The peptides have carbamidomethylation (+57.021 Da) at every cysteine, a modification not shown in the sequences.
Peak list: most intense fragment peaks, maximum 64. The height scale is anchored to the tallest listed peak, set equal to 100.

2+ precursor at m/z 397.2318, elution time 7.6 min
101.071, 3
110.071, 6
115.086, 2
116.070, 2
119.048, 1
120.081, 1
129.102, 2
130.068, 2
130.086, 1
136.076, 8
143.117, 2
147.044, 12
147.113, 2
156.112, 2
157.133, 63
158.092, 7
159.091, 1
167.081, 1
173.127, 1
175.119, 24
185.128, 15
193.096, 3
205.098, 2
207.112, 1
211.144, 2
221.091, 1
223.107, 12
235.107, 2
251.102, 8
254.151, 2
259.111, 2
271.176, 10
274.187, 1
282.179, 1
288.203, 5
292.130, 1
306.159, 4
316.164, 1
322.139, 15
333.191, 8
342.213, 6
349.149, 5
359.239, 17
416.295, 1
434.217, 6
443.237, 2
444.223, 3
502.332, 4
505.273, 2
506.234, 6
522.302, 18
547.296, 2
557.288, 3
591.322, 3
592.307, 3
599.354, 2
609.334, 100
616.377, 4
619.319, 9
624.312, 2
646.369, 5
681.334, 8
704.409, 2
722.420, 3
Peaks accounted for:
175.12 → y1
288.20 → y2
359.24 → y3
522.30 → y4
609.33 → y5
722.42 → y6
185.13 → b2
158.09 → y1-NH3
271.18 → y2-NH3
342.21 → y3-NH3
505.27 → y4-NH3
591.32 → y5-H2O
592.31 → y5-NH3
704.41 → y6-H2O
254.15 → b3-H2O
157.13 → a2
207.11 → internal YA-CO
223.11 → internal SY-CO
235.11 → internal YA
251.10 → internal SY
322.14 → internal SYA
136.08 → immonium Y
Possible sequences:
- ALSYALR (near certain)
Modifications: none | Elemental formula: C36H60N10O10 | Monoisotopic mass: 792.4494 Da | Precursor mass error: -0.4 ppm | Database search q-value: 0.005 | Observed mass: 792.449 Da | Stretches of unproven order: none

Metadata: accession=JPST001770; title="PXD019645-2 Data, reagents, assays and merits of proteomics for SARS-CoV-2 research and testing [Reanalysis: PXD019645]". The digestion used trypsin. The peptides were measured on Orbitrap Fusion Lumos.